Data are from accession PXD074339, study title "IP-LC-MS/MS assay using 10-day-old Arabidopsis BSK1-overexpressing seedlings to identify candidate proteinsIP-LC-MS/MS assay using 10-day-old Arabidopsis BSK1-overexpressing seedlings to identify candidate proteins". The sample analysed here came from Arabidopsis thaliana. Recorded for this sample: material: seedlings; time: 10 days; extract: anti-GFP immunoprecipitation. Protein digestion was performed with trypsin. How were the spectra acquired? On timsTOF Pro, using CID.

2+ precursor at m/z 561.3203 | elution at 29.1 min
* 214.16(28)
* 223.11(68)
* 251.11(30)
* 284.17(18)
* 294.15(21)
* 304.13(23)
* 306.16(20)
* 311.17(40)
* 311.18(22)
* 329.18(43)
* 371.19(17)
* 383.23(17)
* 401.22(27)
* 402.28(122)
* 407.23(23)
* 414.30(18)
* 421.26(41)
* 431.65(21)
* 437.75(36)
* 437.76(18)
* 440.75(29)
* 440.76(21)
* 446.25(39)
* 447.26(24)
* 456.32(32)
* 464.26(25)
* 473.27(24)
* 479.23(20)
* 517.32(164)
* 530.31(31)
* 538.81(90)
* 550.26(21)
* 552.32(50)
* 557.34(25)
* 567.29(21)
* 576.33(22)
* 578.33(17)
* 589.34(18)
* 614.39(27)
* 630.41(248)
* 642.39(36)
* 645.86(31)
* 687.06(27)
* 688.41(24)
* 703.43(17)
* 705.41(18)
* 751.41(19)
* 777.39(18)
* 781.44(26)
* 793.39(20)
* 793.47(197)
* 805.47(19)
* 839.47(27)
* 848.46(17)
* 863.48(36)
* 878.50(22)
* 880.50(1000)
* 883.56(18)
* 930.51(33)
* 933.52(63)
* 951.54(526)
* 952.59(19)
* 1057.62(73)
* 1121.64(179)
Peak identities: 223.11 (int SY-CO), 251.11 (int SY), 311.17 (b3-H2O), 329.18 (b3), 402.28 (y3), 440.75 (y7 2+), 517.32 (y4), 552.32 (prec-H2O 2+), 630.41 (y5), 793.47 (y6), 848.46 (b7), 863.48 (y7-NH3), 880.50 (y7), 930.51 (b8-NH3), 933.52 (y8-H2O), 951.54 (y8), 1121.64 (prec)
First choice: [+57.0215]-LASYLDKVR
Est. probability: 0.80